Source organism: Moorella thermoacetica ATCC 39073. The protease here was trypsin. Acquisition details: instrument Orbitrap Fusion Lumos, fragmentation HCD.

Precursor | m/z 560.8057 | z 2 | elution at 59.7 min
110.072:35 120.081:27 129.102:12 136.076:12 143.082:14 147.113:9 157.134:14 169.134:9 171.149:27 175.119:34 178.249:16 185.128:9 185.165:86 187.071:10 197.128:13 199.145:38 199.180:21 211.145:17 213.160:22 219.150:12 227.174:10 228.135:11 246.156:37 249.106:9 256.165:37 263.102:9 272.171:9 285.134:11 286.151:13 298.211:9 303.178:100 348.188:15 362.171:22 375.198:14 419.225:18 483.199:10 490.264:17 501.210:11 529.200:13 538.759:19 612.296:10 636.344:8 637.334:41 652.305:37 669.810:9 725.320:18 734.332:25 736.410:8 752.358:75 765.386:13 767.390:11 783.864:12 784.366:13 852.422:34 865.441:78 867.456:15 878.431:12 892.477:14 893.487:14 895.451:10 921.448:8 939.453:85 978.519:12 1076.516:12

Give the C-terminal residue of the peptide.
Lysine, i.e. K.

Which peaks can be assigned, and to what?
120.08 → immonium F
129.10 → y1-H2O
143.08 → b2
147.11 → y1
256.17 → b3
298.21 → AIL internal
348.19 → y3
419.23 → y4
490.26 → y5
637.33 → y6
752.36 → y7
865.44 → y8
978.52 → y9

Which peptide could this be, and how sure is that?
AAILDFAANSK - confident, 99%
Probable second peptide in the scan: LVEDFHSSISFDQR (3+), giving y1 175.12, b2 213.16, y2 303.18, y5 652.31, y6 765.39, y7 852.42, y8 939.45, y9 1076.52